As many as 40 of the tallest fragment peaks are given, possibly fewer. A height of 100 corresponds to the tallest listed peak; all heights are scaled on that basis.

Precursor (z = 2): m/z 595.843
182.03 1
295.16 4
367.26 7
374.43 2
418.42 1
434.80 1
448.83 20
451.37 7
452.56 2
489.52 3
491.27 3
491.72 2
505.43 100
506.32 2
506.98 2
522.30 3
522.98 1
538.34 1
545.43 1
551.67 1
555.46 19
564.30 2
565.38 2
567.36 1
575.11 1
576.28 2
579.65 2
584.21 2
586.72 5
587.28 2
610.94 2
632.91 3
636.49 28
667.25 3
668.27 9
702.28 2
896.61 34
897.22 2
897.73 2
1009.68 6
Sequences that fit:
- [+304.2071]-IAFPYLY	0.98
Formula: C55[13C]7H88N8[15N]2O13 | Theoretical neutral mass: 1189.6708 Da | Cleavages seen: 5 of 6 | Protein match: Pre-mRNA-processing-splicing factor 8 (Prpf8, Q99PV0) | Taxon: Mus musculus | Neutral mass: 1189.671 Da
Interpreted peaks:
y2: 295.16
y4: 555.46
b1: 418.42
b2: 489.52
b3: 636.49
b5: 896.61
b6: 1009.68

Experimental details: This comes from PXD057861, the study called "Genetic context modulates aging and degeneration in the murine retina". Sample organism: Mus musculus. Proteolysis was carried out with trypsin. The fragmentation method was CID, and the measurements were made on Orbitrap Eclipse. Fragment masses are of low resolution, good to about 0.5 m/z.